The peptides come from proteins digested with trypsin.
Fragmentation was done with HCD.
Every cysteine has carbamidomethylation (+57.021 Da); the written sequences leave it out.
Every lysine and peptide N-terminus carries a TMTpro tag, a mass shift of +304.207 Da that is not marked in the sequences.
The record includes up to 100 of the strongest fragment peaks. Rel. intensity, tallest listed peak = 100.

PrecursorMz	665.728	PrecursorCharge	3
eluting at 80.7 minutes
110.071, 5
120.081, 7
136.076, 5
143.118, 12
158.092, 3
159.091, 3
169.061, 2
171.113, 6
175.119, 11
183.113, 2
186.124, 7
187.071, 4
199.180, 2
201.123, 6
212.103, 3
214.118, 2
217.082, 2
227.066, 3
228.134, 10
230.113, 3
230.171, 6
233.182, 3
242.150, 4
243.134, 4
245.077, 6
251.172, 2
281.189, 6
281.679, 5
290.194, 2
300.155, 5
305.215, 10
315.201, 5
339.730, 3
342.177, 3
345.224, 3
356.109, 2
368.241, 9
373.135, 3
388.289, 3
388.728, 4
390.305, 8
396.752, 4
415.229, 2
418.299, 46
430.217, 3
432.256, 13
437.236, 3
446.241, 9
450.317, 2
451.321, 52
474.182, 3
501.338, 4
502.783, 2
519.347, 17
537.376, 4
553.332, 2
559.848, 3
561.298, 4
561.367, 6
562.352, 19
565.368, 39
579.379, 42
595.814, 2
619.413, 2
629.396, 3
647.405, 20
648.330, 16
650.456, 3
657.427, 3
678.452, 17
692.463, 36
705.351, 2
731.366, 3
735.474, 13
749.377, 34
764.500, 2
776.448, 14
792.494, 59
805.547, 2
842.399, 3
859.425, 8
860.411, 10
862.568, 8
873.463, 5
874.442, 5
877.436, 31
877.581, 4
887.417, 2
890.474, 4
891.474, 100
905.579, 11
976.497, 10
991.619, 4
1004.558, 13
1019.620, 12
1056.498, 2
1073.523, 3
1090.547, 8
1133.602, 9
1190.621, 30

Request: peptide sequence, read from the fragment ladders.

Converting the precursor at m/z 665.728 (3+) to neutral mass gives 1994.162 Da.

Start at 19.018 (water plus a proton) and follow the y series from the C-terminus:
y1 451.321: +432.303 = K(+304.21)
y2 579.379: +128.058 = Q
y3 692.463: +113.084 = L/I
y4 805.547: +113.084 = L/I
y5 862.568: +57.021 = G
y6 991.619: +129.051 = E
Difference between MH+ and the last y ion: 1003.55 = residues not identified by this step

Series: b; read from: N-terminus; start: a proton (1.007):
b1 418.299: +417.292 = L/I with the terminal +304.21
b2 519.347: +101.048 = T
b3 647.405: +128.058 = Q
b4 776.448: +129.043 = E
b5 891.474: +115.026 = D
b6 1004.558: +113.084 = L/I
b7 1133.602: +129.044 = E
b8 1190.621: +57.019 = G

Matched peptide: ITQEDIEGILQK. Calculated mass: 1994.155 Da. Caveat: nothing in these steps tells L from I.

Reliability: 0.99
Assignments:
143.118  internal GI-CO
169.061  internal EG-H2O
171.113  internal GI
187.071  internal EG
212.103  internal TQ-H2O
217.082  internal ED-CO
227.066  internal ED-H2O
230.113  internal TQ
242.150  internal LQ
243.134  internal IE
245.077  internal ED
281.679  y2-NH3++
290.194  y2++
300.155  internal IEG
305.215  whole tag
373.135  internal QED
390.305  a1
418.299  b1
451.321  y1
474.182  internal TQED
501.338  b2-H2O
519.347  b2
561.367  y2-H2O
562.352  y2-NH3
579.379  y2
619.413  a3
629.396  b3-H2O
647.405  b3
692.463  y3
776.448  b4
805.547  y4
862.568  y5
873.463  b5-H2O
874.442  b5-NH3
891.474  b5
991.619  y6
1004.558  b6
1133.602  b7
1190.621  b8